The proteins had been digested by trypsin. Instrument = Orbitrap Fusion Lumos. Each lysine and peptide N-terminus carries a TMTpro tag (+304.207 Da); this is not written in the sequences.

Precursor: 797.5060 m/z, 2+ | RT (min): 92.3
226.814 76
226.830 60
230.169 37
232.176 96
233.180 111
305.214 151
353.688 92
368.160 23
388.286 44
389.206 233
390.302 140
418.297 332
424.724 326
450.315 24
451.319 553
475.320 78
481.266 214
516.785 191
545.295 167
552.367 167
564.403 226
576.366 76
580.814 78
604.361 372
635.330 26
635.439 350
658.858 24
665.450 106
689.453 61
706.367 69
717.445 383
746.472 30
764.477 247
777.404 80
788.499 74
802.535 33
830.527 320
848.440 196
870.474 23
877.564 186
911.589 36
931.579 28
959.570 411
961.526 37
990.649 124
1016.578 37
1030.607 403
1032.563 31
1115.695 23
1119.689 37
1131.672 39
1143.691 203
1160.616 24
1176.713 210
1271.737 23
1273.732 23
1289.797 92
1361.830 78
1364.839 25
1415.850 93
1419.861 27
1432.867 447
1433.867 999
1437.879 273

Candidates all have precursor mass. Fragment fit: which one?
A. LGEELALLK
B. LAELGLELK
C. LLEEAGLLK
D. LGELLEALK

LGELLEALK, listed as D. Matching b and y ions: 10 for A, 7 for B, 6 for C and 16 for D.

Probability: 99%
Peak identities: 305.214 (tag ion), 390.302 (a1), 418.297 (b1), 451.319 (y1), 475.320 (b2), 564.403 (y2), 576.366 (a3), 604.361 (b3), 635.439 (y3), 689.453 (a4), 717.445 (b4), 746.472 (y4-H2O), 764.477 (y4), 788.499 (p-H2O 2+), 802.535 (a5), 830.527 (b5), 877.564 (y5), 931.579 (a6), 959.570 (b6), 990.649 (y6), 1030.607 (b7), 1115.695 (a8), 1119.689 (y7), 1143.691 (b8), 1176.713 (y8)
Likely co-fragmented peptide: DSAGAAALAGAVGYFVLTK, charge 3, m/z 797.46; its peaks: 552.367 (y2), 635.330 (b4), 665.450 (y3), 706.367 (b5), 777.404 (b6), 848.440 (b7), 911.589 (y5), 961.526 (b8), 1032.563 (b9), 1131.672 (y7), 1160.616 (b11)